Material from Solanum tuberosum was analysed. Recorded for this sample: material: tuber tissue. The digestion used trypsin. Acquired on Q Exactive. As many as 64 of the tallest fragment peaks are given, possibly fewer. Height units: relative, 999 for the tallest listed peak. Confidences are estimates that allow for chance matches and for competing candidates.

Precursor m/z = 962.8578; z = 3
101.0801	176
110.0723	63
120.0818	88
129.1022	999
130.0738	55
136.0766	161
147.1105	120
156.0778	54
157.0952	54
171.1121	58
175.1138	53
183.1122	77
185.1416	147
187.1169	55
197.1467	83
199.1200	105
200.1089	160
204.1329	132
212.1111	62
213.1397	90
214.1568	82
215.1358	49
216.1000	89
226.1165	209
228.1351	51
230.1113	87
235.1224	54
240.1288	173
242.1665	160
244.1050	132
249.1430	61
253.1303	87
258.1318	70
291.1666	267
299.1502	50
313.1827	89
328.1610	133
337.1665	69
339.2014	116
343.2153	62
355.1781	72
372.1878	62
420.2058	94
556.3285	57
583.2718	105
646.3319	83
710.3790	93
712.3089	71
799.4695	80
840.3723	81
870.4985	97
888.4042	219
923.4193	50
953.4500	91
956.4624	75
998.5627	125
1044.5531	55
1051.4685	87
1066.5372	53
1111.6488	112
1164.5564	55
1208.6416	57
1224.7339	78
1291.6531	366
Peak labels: 147.11: y1, 204.13: y2, 291.17: y3, 420.21: y4, 583.27: y5, 712.31: y6, 840.37: y7, 953.45: y8, 1066.54: y9, 1291.65: y11, 646.33: y11²⁺, 710.38: y12²⁺, 1044.55: y18²⁺, 1208.64: y21²⁺, 799.47: b7, 870.50: b8, 998.56: b9, 1111.65: b10, 556.33: b10²⁺, 1224.73: b11, 129.10: y1-H2O, 339.20: internal PQI, 372.19: internal NEK, 136.08: immonium Y
ID: KLTQSQLAQLINEKPQIIQEYESGK - 0.99
Theoretical neutral mass: 2885.5498 Da
Explained intensity: 49%
Cleavages seen: 17 of 24
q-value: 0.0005